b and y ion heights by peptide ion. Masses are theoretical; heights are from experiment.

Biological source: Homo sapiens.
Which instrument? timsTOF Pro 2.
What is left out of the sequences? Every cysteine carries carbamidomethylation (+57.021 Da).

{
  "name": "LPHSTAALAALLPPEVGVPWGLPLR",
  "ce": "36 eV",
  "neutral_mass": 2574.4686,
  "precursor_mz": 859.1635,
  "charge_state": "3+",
  "peak_list": [[385.256, 557, "y3"], [467.261, 288, "b10^2"], [523.803, 333, "b11^2"], [555.361, 359, "y5"], [580.345, 207, "b12^2"], [607.320, 269, "b6"], [678.357, 172, "b7"], [708.904, 1000, "y13^2"], [765.446, 236, "y14^2"], [791.441, 262, "b8"], [791.454, 259, "b16^2"], [819.964, 152, "b17^2"], [838.493, 317, "y7"], [862.478, 366, "b9"], [869.499, 191, "b18^2"], [933.515, 405, "b10"], [994.583, 301, "y9"], [1020.604, 194, "y20^2"], [1039.575, 356, "b21^2"], [1046.599, 356, "b11"], [1159.683, 207, "b12"], [1416.800, 214, "y13"]]
}

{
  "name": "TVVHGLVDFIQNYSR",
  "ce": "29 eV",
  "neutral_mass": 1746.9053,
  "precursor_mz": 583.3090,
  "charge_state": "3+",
  "peak_list": [[437.251, 483, "b4"], [607.356, 417, "b6"], [667.316, 596, "y5"], [780.400, 344, "y6"], [821.452, 1000, "b8"], [968.520, 543, "b9"], [1042.495, 252, "y8"]]
}

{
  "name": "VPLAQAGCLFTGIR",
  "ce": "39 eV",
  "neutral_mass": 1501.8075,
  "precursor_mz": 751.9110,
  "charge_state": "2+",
  "peak_list": [[310.213, 1000, "b3"], [381.250, 539, "b4"], [446.272, 333, "y4"], [509.308, 713, "b5"], [593.341, 200, "y5"], [706.425, 313, "y6"], [923.477, 441, "y8"], [994.514, 426, "y9"], [1122.572, 287, "y10"], [1193.609, 185, "y11"], [1306.694, 477, "y12"]]
}

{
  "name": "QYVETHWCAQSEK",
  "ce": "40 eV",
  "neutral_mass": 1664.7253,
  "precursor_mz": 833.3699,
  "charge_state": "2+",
  "peak_list": [[276.155, 626, "y2"], [363.187, 854, "y3"], [391.198, 660, "b3"], [491.246, 807, "y4"], [520.240, 1000, "b4"], [562.283, 667, "y5"], [621.288, 467, "b5"], [722.314, 900, "y6"], [758.347, 420, "b6"], [908.393, 433, "y7"], [944.426, 380, "b7"], [1045.452, 407, "y8"], [1146.500, 507, "y9"], [1175.494, 373, "b9"], [1275.542, 547, "y10"], [1303.552, 833, "b10"], [1374.611, 773, "y11"]]
}